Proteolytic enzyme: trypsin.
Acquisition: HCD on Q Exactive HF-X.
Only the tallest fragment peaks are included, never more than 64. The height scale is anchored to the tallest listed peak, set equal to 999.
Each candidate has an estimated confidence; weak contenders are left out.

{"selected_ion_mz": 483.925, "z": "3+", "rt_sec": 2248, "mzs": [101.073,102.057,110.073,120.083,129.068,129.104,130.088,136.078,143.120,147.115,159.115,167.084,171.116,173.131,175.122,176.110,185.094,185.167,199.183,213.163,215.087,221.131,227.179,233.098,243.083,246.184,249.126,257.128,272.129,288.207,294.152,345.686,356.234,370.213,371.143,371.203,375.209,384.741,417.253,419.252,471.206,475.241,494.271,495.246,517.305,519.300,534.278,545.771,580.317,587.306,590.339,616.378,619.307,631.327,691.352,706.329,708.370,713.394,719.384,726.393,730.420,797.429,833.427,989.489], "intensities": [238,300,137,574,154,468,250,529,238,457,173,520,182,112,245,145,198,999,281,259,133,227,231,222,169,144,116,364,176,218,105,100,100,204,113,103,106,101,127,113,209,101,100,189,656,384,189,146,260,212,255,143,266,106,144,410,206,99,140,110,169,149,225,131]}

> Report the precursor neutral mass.
A neutral mass of 1448.753 Da follows from (m/z − 1.00728) × 3.

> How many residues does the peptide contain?
Its length is 12 residues.

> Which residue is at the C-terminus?
Lysine, symbol K.

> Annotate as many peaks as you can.
| m/z | ion |
|---|---|
| 147.115 | y1 |
| 294.152 | y2 |
| 494.271 | y4 |
| 631.327 | y5 |
| 989.489 | y8 |
| 495.246 | y8^2 |
| 545.771 | y9^2 |
| 619.307 | y10^2 |
| 213.163 | b2 |
| 129.104 | y1-H2O |
| 130.088 | y1-NH3 |
| 587.306 | y10-CH4SO^2 |
| 185.167 | a2 |
| 101.073 | immonium Q |
| 102.057 | immonium E |
| 110.073 | immonium H |
| 120.083 | immonium F |

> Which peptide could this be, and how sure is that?
LVFTTEQHSIM[+15.9949]K
Match confidence: 99%

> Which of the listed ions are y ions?
y1, y2, y4, y5, y8, y9 and y10.

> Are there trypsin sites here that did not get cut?
Missed cleavages: none.

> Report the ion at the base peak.
That peak, m/z 185.167, is a2: the first 2 residues (LV), charge 1+, minus CO.

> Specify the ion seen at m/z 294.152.
It is y2 at m/z 294.152: the last 2 residues (MK), charge 1+.